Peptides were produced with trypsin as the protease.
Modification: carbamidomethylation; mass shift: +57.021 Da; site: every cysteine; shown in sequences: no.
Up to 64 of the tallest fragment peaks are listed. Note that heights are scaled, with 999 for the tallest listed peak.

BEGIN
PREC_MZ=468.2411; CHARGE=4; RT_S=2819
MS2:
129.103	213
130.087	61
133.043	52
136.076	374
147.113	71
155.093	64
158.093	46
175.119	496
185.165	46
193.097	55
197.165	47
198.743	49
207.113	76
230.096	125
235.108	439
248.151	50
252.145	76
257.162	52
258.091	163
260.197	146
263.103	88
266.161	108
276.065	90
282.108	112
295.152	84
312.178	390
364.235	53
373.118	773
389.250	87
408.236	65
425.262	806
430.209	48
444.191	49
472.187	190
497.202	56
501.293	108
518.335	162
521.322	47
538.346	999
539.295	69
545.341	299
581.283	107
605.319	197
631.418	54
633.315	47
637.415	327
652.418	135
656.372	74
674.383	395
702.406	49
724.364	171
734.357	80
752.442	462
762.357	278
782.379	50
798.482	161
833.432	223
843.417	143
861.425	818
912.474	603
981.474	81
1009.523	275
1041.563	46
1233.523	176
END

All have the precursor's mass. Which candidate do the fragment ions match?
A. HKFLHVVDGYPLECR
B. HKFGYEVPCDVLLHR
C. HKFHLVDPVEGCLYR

HKFGYEVPCDVLLHR, listed as B.

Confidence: 99%
Marked peaks: 133.043 is Imm-C(cam); 136.076 is Imm-Y; 158.093 is y1-NH3; 175.119 is y1; 230.096 is internal PC-CO; 248.151 is b2-H2O; 258.091 is internal PC; 266.161 is b2; 276.065 is internal CD; 295.152 is y2-NH3; 312.178 is y2; 364.235 is internal LLH; 373.118 is internal PCD; 408.236 is y3-NH3; 425.262 is y3; 472.187 is internal VPCD; 497.202 is internal FGYE; 521.322 is y4-NH3; 538.346 is y4; 605.319 is a5; 633.315 is b5; 637.415 is y5; 734.357 is a6; 752.442 is y6; 762.357 is b6; 833.432 is a7; 843.417 is b7-H2O; 861.425 is b7; 912.474 is y7; 1009.523 is y8